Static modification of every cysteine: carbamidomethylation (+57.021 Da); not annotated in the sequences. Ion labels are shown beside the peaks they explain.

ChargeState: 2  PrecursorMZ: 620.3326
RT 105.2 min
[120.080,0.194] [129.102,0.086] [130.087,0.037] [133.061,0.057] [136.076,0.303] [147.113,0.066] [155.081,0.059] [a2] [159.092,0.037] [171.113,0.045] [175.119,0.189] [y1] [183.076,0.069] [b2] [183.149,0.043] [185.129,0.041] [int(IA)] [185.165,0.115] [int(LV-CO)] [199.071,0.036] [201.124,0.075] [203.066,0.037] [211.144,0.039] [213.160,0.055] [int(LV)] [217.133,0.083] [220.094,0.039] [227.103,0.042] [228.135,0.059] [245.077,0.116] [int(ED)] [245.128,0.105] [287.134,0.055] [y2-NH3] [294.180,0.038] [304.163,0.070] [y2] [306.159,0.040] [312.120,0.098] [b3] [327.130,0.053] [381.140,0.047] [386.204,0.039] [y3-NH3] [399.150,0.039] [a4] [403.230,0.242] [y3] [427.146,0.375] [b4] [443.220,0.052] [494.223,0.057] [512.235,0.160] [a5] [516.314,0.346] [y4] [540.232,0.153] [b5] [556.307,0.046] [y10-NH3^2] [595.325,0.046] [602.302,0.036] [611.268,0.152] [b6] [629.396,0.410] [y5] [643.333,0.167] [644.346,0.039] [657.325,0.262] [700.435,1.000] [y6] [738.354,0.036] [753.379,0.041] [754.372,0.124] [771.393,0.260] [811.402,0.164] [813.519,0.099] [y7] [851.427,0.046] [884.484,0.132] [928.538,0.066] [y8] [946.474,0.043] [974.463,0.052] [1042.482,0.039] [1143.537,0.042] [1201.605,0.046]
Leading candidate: (-17.03)-QAEDIALLVER
Assignment confidence: confident
Close rivals: none found
PTMs: cyclisation to pyroglutamate on the N-terminus | Theoretical neutral mass: 1238.6507 Da | Intensity explained: 55% | Bonds covered: 9 of 10 | Protein match: Dynein regulatory complex protein 1 (g.11809, A0A1B6H2U9) | Location: 193-203 | Observed mass: 1238.651 Da

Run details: Sample details: organism: Cuerna striata; material: spermatostyles (pooled from several males); extract: SDS-PAGE gel slice, in-gel tryptic digest; fraction: gel slice 2. The sample was digested using trypsin. MS instrument: Orbitrap Fusion Lumos.